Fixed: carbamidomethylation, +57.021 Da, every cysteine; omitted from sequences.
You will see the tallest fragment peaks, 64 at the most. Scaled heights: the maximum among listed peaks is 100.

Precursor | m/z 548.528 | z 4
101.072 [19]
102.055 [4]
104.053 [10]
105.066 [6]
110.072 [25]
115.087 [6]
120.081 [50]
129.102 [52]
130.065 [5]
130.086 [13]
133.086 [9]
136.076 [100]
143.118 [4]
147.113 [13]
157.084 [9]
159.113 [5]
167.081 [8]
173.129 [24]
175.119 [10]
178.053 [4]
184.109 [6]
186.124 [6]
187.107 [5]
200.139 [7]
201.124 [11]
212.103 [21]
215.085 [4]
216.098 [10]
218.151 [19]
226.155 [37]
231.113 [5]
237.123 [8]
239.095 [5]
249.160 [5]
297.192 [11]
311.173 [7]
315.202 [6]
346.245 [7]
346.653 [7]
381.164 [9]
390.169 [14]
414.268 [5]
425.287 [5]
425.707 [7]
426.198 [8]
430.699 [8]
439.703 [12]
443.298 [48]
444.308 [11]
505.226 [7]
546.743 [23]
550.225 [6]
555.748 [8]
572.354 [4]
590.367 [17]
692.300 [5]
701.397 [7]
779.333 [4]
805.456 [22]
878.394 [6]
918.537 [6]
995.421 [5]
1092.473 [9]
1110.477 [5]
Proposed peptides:
- PNVDEHSVMTYLSQFPKAK - 99%
Chemical formula: C98H151N25O30S | Calculated mass: 2190.0779 Da | Share of listed intensity explained: 80% | Bond coverage: 15 of 18
Ion assignments: 147.113: y1, 218.151: y2, 346.245: y3, 443.298: y4, 590.367: y5, 805.456: y7, 918.537: y8, 212.103: b2, 311.173: b3, 426.198: b4, 692.300: b6, 346.653: b6^2+, 779.333: b7, 390.169: b7^2+, 878.394: b8, 439.703: b8^2+, 505.226: b9^2+, 555.748: b10^2+, 129.102: y1-H2O, 130.086: y1-NH3, 200.139: y2-H2O, 201.124: y2-NH3, 425.287: y4-H2O, 701.397: y6-NH3, 381.164: b7-H2O^2+, 430.699: b8-H2O^2+, 1092.473: b10-H2O, 546.743: b10-H2O^2+, 184.109: a2, 159.113: SV-CO internal, 187.107: SV internal, 216.098: SQ internal, 226.155: PK internal, 297.192: PKA internal, 101.072: imm Q, 102.055: imm E, 104.053: imm M, 110.072: imm H, 120.081: imm F, 136.076: imm Y

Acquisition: The material is from Homo sapiens. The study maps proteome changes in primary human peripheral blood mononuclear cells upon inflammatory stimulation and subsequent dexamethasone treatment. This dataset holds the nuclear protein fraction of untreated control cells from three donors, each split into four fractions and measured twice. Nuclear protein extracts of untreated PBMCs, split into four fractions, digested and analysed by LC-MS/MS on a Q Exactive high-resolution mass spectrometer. Conditions of this sample: material: peripheral blood mononuclear cells; treatment: untreated control; extract: nuclear proteins; method: Q Exactive LC-MS/MS. Fragment ions were generated by HCD.